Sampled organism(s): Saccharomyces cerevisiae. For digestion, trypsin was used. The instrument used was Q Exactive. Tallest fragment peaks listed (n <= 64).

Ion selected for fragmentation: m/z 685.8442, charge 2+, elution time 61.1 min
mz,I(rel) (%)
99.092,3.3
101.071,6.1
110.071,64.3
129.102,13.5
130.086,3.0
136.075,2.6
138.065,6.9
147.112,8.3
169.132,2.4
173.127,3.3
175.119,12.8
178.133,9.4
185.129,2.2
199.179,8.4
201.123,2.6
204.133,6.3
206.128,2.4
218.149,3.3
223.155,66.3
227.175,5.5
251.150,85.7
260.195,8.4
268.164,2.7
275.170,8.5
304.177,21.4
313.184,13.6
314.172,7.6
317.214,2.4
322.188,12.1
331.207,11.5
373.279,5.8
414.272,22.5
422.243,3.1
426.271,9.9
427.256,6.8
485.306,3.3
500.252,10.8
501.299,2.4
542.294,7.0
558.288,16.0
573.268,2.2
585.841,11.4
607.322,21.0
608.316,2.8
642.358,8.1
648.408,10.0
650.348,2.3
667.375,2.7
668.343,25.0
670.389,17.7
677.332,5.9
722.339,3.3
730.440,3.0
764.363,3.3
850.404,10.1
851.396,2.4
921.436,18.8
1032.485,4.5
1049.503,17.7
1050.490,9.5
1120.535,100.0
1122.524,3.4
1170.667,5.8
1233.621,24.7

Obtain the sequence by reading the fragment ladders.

The 2+ precursor at m/z 685.8442 corresponds to a neutral mass of 1369.674 Da.

The y-ion series, read from the C-terminus, with a start of 19.018 (water plus a proton):
y1 175.119: +156.101 = R
y(n) 331.207: +156.088 = a mass that would fit R, or G + V
y(n) 607.322: +276.115 = a mass that would fit E + F
y(n) 722.339: +115.017 = D
y(n) 850.404: +128.065 = Q
y(n) 921.436: +71.032 = A
y(n) 1049.503: +128.067 = Q
y(n) 1120.535: +71.032 = A
y(n) 1233.621: +113.086 = L/I
Step from the last y ion to MH+: 137.06 = H

b series, read from the N-terminus, beginning at a proton (1.007):
b2 251.150: +250.143 = a mass that would fit H + L/I
b3 322.188: +71.038 = A
b(n) 764.363: +442.175 = residues not identified by this step

What the steps support is HLAQAQD<gap 276.115><gap 156.088>R; they leave the rest open. Mass does not tell L from I, so L stands for either.

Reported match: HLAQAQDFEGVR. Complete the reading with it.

276.115: FE, 276.111 by calculation
156.088: GV, 156.090 by calculation
Peptide mass: 1369.674 Da (calculated).

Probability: 99%
Annotation: 101.071 -> Imm-Q, 110.071 -> Imm-H, 175.119 -> y1, 185.129 -> int LA, 223.155 -> a2, 251.150 -> b2, 304.177 -> b3-H2O, 313.184 -> int LAQ, 322.188 -> b3, 331.207 -> y3, 607.322 -> y5, 608.316 -> y11-H2O++, 677.332 -> parent-NH3++, 722.339 -> y6, 764.363 -> b7, 850.404 -> y7, 921.436 -> y8, 1032.485 -> y9-NH3, 1049.503 -> y9, 1120.535 -> y10, 1233.621 -> y11